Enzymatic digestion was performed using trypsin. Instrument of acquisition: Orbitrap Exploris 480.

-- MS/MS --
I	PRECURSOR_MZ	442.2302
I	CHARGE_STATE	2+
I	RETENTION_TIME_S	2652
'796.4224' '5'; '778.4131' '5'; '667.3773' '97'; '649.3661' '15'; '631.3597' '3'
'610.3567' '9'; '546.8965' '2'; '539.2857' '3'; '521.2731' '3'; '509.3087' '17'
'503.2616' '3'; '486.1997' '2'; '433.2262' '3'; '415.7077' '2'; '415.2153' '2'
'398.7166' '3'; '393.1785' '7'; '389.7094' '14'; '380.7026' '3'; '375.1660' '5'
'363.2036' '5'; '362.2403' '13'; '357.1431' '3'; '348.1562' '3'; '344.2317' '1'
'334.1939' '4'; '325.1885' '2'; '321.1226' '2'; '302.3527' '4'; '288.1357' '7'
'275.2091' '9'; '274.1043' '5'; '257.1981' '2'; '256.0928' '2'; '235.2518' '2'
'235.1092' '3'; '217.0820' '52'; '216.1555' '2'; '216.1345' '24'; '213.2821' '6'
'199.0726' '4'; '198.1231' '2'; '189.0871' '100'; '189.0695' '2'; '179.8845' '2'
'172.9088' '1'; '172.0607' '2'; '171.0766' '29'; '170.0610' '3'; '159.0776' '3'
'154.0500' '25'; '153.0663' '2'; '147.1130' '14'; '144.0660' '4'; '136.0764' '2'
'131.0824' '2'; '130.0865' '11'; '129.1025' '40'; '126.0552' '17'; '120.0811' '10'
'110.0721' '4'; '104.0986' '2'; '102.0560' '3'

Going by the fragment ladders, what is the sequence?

The precursor ion (m/z 442.2302, charge 2+) has a neutral mass of 882.446 Da.

y series (read from the C-terminus; start 19.018, water plus a proton):
y1 147.1130: +128.0952 = K
y2 275.2091: +128.0961 = K
y3 362.2403: +87.0312 = S
y4 509.3087: +147.0684 = F
y5 610.3567: +101.0480 = T
y6 667.3773: +57.0206 = G
y7 796.4224: +129.0451 = E
The whole peptide (MH+) lies 87.03 above the last y ion, matching S

b ions, from the N-terminus, starting at a proton (1.007):
b2 217.0820: +216.0747 = a gap (could be D + T, or E + S, in either order)
b3 274.1043: +57.0223 = G

The spectrum is assigned to SEGTFSKK, calculated mass 882.445 Da.

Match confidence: 99%
Annotated peaks: 102.0560 (immonium E) | 120.0811 (immonium F) | 129.1025 (y1-H2O) | 130.0865 (y1-NH3) | 131.0824 (int(GT-CO)) | 147.1130 (y1) | 159.0776 (int(GT)) | 189.0871 (a2) | 198.1231 (int(SK-H2O)) | 199.0726 (b2-H2O) | 216.1345 (int(SK)) | 217.0820 (b2) | 235.1092 (int(FS)) | 256.0928 (b3-H2O) | 257.1981 (y2-H2O) | 274.1043 (b3) | 275.2091 (y2) | 325.1885 (y6-H2O^2) | 334.1939 (y6^2) | 344.2317 (y3-H2O) | 357.1431 (b4-H2O) | 362.2403 (y3) | 363.2036 (int(FSK)) | 389.7094 (y7-H2O^2) | 393.1785 (int(GTFS)) | 398.7166 (y7^2) | 433.2262 (parent-H2O^2) | 509.3087 (y4) | 610.3567 (y5) | 649.3661 (y6-H2O) | 667.3773 (y6) | 778.4131 (y7-H2O) | 796.4224 (y7)